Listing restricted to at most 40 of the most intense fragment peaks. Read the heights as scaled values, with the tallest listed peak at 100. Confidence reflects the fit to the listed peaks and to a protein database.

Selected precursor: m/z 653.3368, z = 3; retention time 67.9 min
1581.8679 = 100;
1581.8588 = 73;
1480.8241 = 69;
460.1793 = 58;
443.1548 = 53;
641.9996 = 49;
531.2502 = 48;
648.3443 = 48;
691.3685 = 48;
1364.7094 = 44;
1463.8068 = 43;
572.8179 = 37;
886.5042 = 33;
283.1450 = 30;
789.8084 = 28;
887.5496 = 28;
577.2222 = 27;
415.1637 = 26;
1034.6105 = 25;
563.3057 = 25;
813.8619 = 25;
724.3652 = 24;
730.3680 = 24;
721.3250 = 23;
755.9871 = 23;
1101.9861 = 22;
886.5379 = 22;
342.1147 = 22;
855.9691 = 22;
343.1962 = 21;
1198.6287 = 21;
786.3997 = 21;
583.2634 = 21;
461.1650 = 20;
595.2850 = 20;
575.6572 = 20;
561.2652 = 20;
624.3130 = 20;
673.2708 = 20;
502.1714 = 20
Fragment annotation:
  1581.8679 y_14
  1480.8241 y_13
  460.1793 b_4-H2O
  691.3685 y_12++
  1364.7094 y_12-NH3
  1463.8068 y_13-NH3
  572.8179 y_10-NH3++
  886.5379 y_8
  855.9691 y_15-H2O++
  461.1650 b_4-NH3
Peptide call: DNFTVGYQFGAQLEIKK - 0.90
Modified residues: none | Formula: C90H136N22O27 | Share of listed intensity explained: 35% | Cleavages seen: 4 of 16 | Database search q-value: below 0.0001 | Observed mass: 1956.989 Da | Residues the ladder does not order: D1-F3, G6-F9, G10-K17

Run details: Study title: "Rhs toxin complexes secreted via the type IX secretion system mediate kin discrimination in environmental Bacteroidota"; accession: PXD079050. The sample derives from Chryseobacterium nematophagum. Recorded for this sample: material: culture supernatant (secreted proteins); genotype: wild type; time: overnight culture; extract: TCA precipitation. The digestion used trypsin. The instrument used was timsTOF HT.